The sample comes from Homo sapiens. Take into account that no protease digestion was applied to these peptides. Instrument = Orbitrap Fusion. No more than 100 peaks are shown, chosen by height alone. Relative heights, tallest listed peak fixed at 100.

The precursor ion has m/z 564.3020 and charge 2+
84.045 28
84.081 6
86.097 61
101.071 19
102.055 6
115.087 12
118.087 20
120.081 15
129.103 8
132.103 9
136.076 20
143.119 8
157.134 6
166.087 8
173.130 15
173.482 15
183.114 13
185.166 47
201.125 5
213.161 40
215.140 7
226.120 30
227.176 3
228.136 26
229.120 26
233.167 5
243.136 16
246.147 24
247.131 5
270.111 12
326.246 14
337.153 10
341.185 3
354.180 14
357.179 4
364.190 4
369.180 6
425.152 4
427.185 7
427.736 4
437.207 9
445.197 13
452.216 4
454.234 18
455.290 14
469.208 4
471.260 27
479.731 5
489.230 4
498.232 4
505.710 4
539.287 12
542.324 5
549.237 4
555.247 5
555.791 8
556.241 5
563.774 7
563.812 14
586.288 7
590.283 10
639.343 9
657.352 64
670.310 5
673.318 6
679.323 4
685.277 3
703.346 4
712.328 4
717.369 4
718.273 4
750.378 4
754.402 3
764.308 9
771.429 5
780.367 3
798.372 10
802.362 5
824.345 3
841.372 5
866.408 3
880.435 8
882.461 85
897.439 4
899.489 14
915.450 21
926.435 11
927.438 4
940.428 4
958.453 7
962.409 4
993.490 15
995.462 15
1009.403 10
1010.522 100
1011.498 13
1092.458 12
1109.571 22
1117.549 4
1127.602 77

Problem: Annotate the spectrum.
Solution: y1 118.087 | y2 246.147 | y4 471.260 | y5 586.288 | y6 673.318 | y7 802.362 | y8 915.450 | b2 213.161 | b3 326.246 | b4 455.290 | b5 542.324 | b6 657.352 | b7 754.402 | b8 882.461 | b9 1010.522 | y2-H2O 228.136 | y2-NH3 229.120 | y3-NH3 357.179 | y4-NH3 454.234 | y8-H2O 897.439 | y9-NH3 1011.498 | b6-H2O 639.343 | b9-NH3 993.490 | a2 185.166 | p-NH3^2 555.791 | p 1127.602 | internal LE-CO 215.140 | internal PQ 226.120 | internal IL 227.176 | internal LE 243.136 | internal PQQ 354.180 | internal LESD 445.197 | internal DPQQ 469.208 | imm. E-H2O 84.045 | imm. L/I 86.097 | imm. Q 101.071 | imm. E 102.055

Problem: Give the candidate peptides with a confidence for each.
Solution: VILESDPQQV (prob. 99%)
Apparently also in the isolation window: GLPGDVTNQEV [z=2] - y2 247.131 | y4 489.230 | b6 539.287 | y5 590.283 | y9 958.453